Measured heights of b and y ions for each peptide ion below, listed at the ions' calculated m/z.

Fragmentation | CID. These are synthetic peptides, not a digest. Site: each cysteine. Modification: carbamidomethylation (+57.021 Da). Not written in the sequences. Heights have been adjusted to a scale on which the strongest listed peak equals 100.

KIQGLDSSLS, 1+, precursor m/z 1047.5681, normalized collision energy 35
-----
(427.266, 1) [b4]
(540.350, 9) [b5]
(621.309, 2) [y6]
(655.377, 38) [b6]
(678.330, 1) [y7]
(742.409, 9) [b7]
(806.389, 6) [y8]
(829.441, 17) [b8]
(919.473, 5) [y9]
(942.525, 100) [b9]
-----

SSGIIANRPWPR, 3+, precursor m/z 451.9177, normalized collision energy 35
-----
(175.071, 5) [b2]
(232.093, 2) [b3]
(345.177, 12) [b4]
(400.225, 3) [b8^2]
(413.228, 4) [y6^2]
(448.746, 1) [y7^2]
(458.251, 1) [y3]
(505.288, 100) [y8^2]
(555.304, 5) [y4]
(561.830, 9) [y9^2]
(590.317, 90) [b11^2]
(633.857, 5) [y11^2]
-----

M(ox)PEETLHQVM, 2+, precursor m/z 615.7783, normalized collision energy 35
-----
(245.095, 4) [b2]
(249.127, 3) [y2]
(364.692, 2) [y6^2]
(374.138, 2) [b3]
(377.185, 3) [y3]
(427.689, 3) [b7^2]
(429.213, 4) [y7^2]
(491.719, 100) [b8^2]
(493.734, 1) [y8^2]
(503.181, 5) [b4]
(514.244, 10) [y4]
(541.253, 96) [b9^2]
(542.261, 31) [y9^2]
(604.228, 3) [b5]
(627.328, 2) [y5]
(717.312, 4) [b6]
(728.376, 4) [y6]
(854.371, 11) [b7]
(857.419, 5) [y7]
(982.430, 7) [b8]
(986.461, 6) [y8]
(1081.498, 4) [b9]
(1083.514, 2) [y9]
-----

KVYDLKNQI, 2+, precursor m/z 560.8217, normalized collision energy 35
-----
(228.171, 15) [b2]
(260.160, 7) [y2]
(374.203, 20) [y3]
(391.234, 41) [b3]
(431.245, 11) [b7^2]
(447.240, 4) [y7^2]
(495.274, 50) [b8^2]
(496.774, 15) [y8^2]
(502.298, 37) [y4]
(506.261, 61) [b4]
(615.382, 70) [y5]
(619.345, 43) [b5]
(730.409, 28) [y6]
(747.440, 43) [b6]
(861.483, 15) [b7]
(893.473, 100) [y7]
(992.541, 57) [y8]
-----

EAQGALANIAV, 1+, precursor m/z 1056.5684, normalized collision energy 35
-----
(570.288, 5) [b6]
(600.372, 2) [y6]
(641.325, 6) [b7]
(728.430, 2) [y8]
(755.368, 15) [b8]
(856.489, 4) [y9]
(868.452, 100) [b9]
(939.489, 42) [b10]
-----

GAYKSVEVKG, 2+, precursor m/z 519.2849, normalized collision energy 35
-----
(204.134, 23) [y2]
(292.129, 18) [b3]
(303.203, 71) [y3]
(309.676, 1) [y6^2]
(368.187, 2) [b7^2]
(373.724, 4) [y7^2]
(417.721, 3) [b8^2]
(420.224, 7) [b4]
(432.245, 15) [y4]
(455.256, 38) [y8^2]
(481.769, 19) [b9^2]
(490.774, 8) [y9^2]
(507.256, 8) [b5]
(531.314, 7) [y5]
(606.325, 10) [b6]
(618.346, 47) [y6]
(735.367, 87) [b7]
(746.441, 18) [y7]
(834.436, 100) [b8]
(909.504, 6) [y8]
-----

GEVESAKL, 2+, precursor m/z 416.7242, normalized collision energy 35
-----
(132.102, 18) [y1]
(187.071, 51) [b2]
(260.197, 18) [y2]
(286.140, 31) [b3]
(323.692, 45) [y6^2]
(331.234, 10) [y3]
(351.177, 17) [b7^2]
(388.213, 5) [y7^2]
(502.214, 6) [b5]
(547.309, 75) [y5]
(573.251, 32) [b6]
(646.377, 100) [y6]
(701.346, 57) [b7]
-----